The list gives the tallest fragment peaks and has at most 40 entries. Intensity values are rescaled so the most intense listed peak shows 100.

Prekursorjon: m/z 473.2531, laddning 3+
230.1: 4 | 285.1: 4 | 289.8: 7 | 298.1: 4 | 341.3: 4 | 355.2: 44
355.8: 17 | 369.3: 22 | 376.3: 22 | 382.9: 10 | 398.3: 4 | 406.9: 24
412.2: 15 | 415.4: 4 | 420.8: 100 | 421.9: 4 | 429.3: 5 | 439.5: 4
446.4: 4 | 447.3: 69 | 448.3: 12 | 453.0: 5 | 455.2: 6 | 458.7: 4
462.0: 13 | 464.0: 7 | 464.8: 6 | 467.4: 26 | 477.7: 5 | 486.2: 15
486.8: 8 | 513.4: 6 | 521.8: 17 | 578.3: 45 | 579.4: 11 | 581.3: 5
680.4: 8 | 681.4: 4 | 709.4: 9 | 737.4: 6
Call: (tmt)-HNNNMMAK(tmt)
Probability correct: 0.99
Competing matches: n/a
Modifications: a TMT 6/10/11-plex tag on the N-terminus and a TMT 6/10/11-plex tag on K8
Formula: C53[13C]8H102N16[15N]2O16S2
Intensity explained: 64%
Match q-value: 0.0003
Protein's organism: Homo sapiens
Measured neutral mass: 1416.737 Da
Order not shown by the fragments: H1-M5
Fragment matches: 355.2 [y4^2 or b4^2], 376.3 [y1], 420.8 [b5^2], 429.3 [y2-18], 447.3 [y2], 448.3 [y2 M+1], 467.4 [precursor-18^3], 486.2 [b6^2], 521.8 [b7^2], 578.3 [y3], 579.4 [y3 M+1], 709.4 [y4 or b4]

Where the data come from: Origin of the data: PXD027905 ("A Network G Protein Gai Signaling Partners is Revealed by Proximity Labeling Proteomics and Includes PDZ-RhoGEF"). The analysed material came from Homo sapiens. Proteins were subjected to digestion with trypsin. These are CID spectra acquired on Orbitrap Fusion. Low-resolution MS/MS; allow 0.5 m/z on fragment masses.